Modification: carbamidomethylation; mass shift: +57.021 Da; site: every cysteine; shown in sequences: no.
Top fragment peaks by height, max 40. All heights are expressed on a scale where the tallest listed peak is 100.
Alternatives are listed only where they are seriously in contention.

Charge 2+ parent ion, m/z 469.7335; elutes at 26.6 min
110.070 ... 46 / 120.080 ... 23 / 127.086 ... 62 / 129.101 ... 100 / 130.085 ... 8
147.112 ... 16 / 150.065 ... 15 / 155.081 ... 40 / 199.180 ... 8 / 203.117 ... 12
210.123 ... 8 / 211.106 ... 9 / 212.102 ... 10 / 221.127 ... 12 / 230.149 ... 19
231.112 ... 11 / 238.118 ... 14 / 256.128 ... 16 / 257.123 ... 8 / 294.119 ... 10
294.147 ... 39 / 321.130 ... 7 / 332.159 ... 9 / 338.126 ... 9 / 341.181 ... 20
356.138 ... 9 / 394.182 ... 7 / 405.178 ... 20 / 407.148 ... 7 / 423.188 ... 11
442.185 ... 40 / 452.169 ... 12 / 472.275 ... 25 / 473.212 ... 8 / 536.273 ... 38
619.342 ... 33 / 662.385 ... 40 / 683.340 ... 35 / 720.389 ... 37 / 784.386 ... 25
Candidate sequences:
  GPTFLEM[Oxidation]K: 99%
Mods: oxidation on M7
Elemental formula: C42H67N9O13S
Mass error: -5.8 ppm
Explained intensity: 64%
Cleavages seen: 6 of 7
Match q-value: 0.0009
Organism: Flavobacterium johnsoniae
Observed mass: 937.452 Da
Specificity: one end was not made by the enzyme
Residues the ladder does not order: G1-P2
Annotated peaks: 120.080 = imm. F, 127.086 = a2, 129.101 = y1-H2O, 130.085 = y1-NH3, 147.112 = y1, 155.081 = b2, 230.149 = y2-CH4SO, 238.118 = b3-H2O, 256.128 = b3, 294.147 = y2, 405.178 = y3-H2O, 423.188 = y3, 472.275 = y4-CH4SO, 536.273 = y4, 619.342 = y5-CH4SO, 683.340 = y5, 720.389 = y6-CH4SO, 784.386 = y6

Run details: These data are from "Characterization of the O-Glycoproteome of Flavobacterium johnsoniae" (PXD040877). Organism: Flavobacterium johnsoniae UW101. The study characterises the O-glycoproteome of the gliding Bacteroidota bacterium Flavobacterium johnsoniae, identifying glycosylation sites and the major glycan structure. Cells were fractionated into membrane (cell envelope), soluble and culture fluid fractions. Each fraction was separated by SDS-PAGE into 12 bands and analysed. Digestion was done with trypsin. Instrument of acquisition: Orbitrap Fusion Lumos.